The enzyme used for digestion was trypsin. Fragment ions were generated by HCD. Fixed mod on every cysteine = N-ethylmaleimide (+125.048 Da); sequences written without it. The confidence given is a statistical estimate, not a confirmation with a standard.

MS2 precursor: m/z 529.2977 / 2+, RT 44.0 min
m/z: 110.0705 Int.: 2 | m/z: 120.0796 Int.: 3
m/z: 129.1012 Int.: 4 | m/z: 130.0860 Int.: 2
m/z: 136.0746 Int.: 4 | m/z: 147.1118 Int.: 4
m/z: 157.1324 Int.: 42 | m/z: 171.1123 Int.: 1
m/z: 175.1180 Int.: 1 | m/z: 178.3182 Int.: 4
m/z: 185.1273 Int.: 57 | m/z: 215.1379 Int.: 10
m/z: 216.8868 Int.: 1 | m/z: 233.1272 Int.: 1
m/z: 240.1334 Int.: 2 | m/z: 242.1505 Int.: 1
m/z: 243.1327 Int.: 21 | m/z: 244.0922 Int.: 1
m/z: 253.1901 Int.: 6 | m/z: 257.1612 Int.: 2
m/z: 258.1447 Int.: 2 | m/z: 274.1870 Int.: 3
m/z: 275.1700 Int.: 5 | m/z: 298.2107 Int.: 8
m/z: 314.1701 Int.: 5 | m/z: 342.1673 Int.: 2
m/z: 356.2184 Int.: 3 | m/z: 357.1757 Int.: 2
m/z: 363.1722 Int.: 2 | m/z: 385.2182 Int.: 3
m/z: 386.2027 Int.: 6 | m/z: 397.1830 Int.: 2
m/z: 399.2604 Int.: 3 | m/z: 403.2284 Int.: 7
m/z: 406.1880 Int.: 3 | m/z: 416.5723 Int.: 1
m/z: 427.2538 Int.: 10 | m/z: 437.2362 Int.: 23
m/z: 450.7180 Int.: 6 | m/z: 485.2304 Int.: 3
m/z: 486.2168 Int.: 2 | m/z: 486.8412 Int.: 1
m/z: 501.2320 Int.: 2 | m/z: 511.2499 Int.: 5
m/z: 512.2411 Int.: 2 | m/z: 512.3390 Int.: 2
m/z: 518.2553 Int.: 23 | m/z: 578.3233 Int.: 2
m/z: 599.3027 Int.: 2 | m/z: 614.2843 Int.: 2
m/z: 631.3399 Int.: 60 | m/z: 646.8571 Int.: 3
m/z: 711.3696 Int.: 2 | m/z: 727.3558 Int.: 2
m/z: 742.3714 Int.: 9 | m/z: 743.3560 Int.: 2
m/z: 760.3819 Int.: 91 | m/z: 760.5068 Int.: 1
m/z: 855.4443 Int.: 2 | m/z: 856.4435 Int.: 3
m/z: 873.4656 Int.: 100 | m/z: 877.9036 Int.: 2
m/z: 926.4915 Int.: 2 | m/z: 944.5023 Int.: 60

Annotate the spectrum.
y1-H2O	129.1012
y1-NH3	130.0860
y1	147.1118
a2	157.1324
b2	185.1273
internal-IE-CO	215.1379
internal-IE	243.1327
internal-DQ	244.0922
y2-H2O	257.1612
y2-NH3	258.1447
y2	275.1700
b3	298.2107
internal-AIE	314.1701
internal-IEI	356.2184
internal-IDQ	357.1757
y3-H2O	385.2182
y3-NH3	386.2027
a4	399.2604
y3	403.2284
b4	427.2538
y7++	437.2362
internal-IDQQ	485.2304
internal-EIDQ	486.2168
y4-NH3	501.2320
y4	518.2553
y5	631.3399
y6-H2O	742.3714
y6-NH3	743.3560
y6	760.3819
y7-NH3	856.4435
y7	873.4656
y8-H2O	926.4915
y8	944.5023

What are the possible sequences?
IAIEIDQQK
Estimated confidence: very high, 99%

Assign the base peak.
It is y7 at m/z 873.4656: the last 7 residues (IEIDQQK), charge 1+.

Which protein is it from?
RHTO0S02e11188g2_1 (RHTO0S_02e11188g, A0A061AHU6, Rhodotorula toruloides), residues 768 to 776; the same sequence is also encoded elsewhere (other genes: 2).

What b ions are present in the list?
b2, b3 and b4.